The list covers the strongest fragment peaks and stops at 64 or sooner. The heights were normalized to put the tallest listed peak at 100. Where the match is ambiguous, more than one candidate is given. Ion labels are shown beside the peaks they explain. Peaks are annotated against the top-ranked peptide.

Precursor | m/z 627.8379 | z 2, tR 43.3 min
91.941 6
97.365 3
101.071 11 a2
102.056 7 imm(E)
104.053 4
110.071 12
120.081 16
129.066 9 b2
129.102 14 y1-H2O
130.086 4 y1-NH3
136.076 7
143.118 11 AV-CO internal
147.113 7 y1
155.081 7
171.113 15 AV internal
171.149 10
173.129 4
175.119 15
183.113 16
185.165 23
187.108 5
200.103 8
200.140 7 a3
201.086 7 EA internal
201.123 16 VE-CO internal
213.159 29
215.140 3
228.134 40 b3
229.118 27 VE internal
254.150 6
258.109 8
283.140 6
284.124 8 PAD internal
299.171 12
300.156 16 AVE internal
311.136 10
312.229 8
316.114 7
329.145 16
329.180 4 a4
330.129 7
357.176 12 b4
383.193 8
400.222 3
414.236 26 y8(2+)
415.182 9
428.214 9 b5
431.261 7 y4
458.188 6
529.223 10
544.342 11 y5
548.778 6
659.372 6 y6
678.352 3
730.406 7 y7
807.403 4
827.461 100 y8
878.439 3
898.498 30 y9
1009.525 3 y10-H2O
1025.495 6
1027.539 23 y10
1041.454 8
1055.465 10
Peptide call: GAVEAPADLNGLK
Confidence: 99%
PTMs: none; Monoisotopic mass: 1253.6616 Da; Bonds covered: 9 of 12; Order not fixed by the main ion series: G1-A2, N10-L12

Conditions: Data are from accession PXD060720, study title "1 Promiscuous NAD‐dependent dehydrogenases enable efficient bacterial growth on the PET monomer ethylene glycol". The sample material stems from Paracoccus denitrificans SD1. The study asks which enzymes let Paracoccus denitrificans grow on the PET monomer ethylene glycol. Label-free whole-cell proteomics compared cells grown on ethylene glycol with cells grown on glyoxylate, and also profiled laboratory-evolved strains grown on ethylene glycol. The sample: material: cells. The proteins were cleaved with trypsin. Acquisition: HCD on Orbitrap Exploris 480.